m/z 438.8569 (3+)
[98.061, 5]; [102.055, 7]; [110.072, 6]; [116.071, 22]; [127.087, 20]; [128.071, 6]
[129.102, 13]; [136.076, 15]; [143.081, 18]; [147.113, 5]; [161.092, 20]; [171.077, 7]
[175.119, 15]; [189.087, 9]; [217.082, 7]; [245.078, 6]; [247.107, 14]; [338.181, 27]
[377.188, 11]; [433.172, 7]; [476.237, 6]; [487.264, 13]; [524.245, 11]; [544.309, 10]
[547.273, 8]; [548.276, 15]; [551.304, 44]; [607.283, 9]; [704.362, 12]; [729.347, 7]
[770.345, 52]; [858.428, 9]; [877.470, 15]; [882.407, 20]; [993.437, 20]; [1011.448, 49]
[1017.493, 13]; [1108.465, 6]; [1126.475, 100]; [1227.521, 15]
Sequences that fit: {"STDEESDGYRR": "high, 99%"}
Modifications: none; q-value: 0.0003; Source protein: Translation initiation factor IF-2 (infB, Q9HV55); Measured neutral mass: 1313.549 Da; Order not fixed by the main ion series: S6-D7, G8-R10
Peaks accounted for: E immonium = 102.055, Y immonium = 136.076, a2 = 161.092, b2-H2O = 171.077, y1 = 175.119, b2 = 189.087, int. TD = 217.082, int. DE = 245.078, y6++ = 377.188, y4 = 551.304, y7 = 882.407, y8-H2O = 993.437, y8 = 1011.448, y9-H2O = 1108.465, y9 = 1126.475, y10 = 1227.521

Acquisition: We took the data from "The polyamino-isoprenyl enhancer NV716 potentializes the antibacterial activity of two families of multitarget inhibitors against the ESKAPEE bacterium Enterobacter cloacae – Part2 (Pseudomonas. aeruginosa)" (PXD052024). The sample analysed here came from Pseudomonas aeruginosa BWHPSA046. Recorded for this sample: strain: PAO1; material: total cell lysate; extract: streptavidin enrichment of desthiobiotin-clicked proteins. Protein digestion was performed with trypsin. The data come from Q Exactive Plus. Note that fragments of known charge are reported as if singly charged.